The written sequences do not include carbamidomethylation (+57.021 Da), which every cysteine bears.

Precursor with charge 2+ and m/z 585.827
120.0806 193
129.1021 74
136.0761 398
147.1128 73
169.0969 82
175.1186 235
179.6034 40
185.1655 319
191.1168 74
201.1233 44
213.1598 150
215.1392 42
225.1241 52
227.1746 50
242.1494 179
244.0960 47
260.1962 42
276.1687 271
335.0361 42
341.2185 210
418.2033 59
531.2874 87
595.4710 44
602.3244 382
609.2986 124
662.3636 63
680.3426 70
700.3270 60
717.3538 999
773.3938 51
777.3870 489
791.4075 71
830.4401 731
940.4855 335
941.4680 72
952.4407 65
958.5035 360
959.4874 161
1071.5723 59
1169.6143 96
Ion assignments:
175.1186: y1
418.2033: y3
531.2874: y4
602.3244: y5
717.3538: y6
830.4401: y7
958.5035: y8
1071.5723: y9
213.1598: b2
341.2185: b3
700.3270: y6-NH3
940.4855: y8-H2O
941.4680: y8-NH3
185.1655: a2
242.1494: internal LQ
Possible identities:
1) VLQLN(deam)ALQDR	confident, 99%
Modified residues: deamidation on N5; Intensity explained: 61%; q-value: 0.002; Observed mass: 1169.639 Da; Residues whose order the peaks leave open: Q8-D9

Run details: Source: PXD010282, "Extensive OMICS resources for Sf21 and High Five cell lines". Species listed for the study: Spodoptera frugiperda and Trichoplusia ni. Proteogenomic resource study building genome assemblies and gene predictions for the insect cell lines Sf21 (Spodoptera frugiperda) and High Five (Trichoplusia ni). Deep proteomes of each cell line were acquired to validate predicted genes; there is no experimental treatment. Recorded for this sample: strain: High Five; material: cells; extract: tryptic peptides, high pH reversed-phase prefractionated; method: MaxQuant Andromeda peak list, HCD FTMS. The digesting enzyme was trypsin. Fragment peaks have been charge-reduced to 1+ wherever their charge could be determined.